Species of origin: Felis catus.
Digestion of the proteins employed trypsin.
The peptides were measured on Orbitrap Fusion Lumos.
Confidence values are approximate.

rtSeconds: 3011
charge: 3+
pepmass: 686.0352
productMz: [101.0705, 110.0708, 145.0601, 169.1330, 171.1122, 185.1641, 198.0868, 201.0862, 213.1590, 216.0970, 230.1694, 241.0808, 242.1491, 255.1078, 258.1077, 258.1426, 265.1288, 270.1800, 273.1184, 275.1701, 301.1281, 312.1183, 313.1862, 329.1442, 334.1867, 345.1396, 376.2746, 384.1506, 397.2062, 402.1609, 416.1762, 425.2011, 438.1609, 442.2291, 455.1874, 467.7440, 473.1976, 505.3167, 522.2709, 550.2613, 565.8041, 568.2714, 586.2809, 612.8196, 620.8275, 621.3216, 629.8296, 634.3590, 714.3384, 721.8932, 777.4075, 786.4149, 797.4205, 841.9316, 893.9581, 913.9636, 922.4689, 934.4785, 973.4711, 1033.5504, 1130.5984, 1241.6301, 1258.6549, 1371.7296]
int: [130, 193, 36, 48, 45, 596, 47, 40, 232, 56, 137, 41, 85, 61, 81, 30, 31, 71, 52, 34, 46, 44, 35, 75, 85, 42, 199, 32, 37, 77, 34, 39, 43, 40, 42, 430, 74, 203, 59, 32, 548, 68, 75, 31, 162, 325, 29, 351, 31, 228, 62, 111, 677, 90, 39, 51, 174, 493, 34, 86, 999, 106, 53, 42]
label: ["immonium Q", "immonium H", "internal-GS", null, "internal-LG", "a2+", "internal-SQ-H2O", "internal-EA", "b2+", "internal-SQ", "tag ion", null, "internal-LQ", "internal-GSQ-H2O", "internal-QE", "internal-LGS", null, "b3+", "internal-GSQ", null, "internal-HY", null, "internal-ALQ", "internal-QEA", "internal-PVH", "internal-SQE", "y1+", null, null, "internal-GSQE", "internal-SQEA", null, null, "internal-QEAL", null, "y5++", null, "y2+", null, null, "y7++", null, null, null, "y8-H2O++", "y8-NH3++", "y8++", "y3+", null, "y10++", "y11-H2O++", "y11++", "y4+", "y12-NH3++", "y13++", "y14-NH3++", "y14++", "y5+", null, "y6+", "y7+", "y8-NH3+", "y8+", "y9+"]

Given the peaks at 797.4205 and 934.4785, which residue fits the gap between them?
The gap is 137.0580, which matches histidine (H), residue mass 137.0589.

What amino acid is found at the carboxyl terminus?
K, that is, lysine.

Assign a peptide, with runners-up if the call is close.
{"VLGSQEALQPVHYEEK(+229.16)": "confident, 99%"}

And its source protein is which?
Amine oxidase (MAOB, A0ABI7VS46), residues 373 to 388.

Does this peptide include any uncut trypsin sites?
It has none.